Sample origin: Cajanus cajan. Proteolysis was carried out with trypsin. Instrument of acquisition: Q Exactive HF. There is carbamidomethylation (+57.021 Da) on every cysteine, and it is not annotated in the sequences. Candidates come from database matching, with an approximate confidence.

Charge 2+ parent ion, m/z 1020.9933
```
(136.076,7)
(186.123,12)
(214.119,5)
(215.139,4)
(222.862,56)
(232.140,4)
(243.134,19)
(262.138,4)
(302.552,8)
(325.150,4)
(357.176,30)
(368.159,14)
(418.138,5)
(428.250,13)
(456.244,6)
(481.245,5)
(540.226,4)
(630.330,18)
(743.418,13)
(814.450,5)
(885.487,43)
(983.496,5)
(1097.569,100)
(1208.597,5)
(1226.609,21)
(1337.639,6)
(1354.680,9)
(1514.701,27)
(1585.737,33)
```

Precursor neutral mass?
2039.972 Da, found by subtracting 1.00728 from the m/z and multiplying the difference by 2.

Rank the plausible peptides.
LENVACQEPDAALGNGGLGR [99%]

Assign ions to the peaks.
| m/z | ion |
|---|---|
| 186.123 | NV-CO internal |
| 214.119 | NV internal |
| 215.139 | a2 |
| 232.140 | y2 |
| 243.134 | b2 |
| 357.176 | b3 |
| 418.138 | CQE internal |
| 428.250 | a4 |
| 456.244 | b4 |
| 630.330 | y7 |
| 743.418 | y8 |
| 814.450 | y9 |
| 885.487 | y10 |
| 983.496 | y11-NH3 |
| 1097.569 | y12 |
| 1208.597 | y13-H2O |
| 1226.609 | y13 |
| 1337.639 | y14-NH3 |
| 1354.680 | y14 |
| 1514.701 | y15 |
| 1585.737 | y16 |

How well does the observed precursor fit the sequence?
m/z (calc) = 1020.9920; error = +1.3 ppm.